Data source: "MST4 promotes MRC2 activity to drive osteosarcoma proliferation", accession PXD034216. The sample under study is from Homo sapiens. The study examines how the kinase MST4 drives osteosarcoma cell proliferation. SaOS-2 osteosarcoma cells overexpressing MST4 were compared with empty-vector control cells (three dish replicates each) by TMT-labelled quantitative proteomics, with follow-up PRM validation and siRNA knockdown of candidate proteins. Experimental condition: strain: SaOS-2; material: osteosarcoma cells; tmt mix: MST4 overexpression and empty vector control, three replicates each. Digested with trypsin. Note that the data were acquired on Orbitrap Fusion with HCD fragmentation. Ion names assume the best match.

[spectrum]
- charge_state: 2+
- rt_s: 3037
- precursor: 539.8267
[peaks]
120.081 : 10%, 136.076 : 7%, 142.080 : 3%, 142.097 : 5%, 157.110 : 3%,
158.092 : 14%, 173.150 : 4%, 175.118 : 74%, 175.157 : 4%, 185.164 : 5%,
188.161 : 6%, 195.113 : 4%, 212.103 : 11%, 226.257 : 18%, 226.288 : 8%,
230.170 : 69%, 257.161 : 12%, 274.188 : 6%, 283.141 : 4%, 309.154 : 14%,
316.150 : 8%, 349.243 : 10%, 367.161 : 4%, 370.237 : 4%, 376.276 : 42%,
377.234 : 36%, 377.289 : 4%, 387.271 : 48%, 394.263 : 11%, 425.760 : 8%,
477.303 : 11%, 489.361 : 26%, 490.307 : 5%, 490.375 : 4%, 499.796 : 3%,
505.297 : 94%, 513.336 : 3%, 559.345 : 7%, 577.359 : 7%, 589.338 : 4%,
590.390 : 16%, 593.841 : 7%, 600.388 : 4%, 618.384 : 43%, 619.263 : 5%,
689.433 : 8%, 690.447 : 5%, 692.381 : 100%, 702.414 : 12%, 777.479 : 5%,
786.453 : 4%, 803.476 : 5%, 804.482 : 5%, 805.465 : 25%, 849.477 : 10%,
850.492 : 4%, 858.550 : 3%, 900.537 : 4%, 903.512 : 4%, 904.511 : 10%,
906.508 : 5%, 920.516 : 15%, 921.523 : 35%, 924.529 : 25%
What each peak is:
  175.118 y(1)
  274.188 y(2)
  387.271 y(3)
  702.414 y(6)
  377.234 b(1)
  577.359 b(3)
  692.381 b(4)
  805.465 b(5)
  158.092 y(1)-NH3
  257.161 y(2)-NH3
  559.345 b(3)-H2O
  349.243 a(1)
  316.150 int(LSD)
  120.081 imm(F)
  230.170 whole tag
Top hit: [+229.1629]-FLSDIVR
ID confidence: high
Error: +0.3 ppm
Bonds covered: 5 of 6
Species: Homo sapiens
Precursor neutral mass: 1077.639 Da
Residues whose order the peaks leave open: L2-S3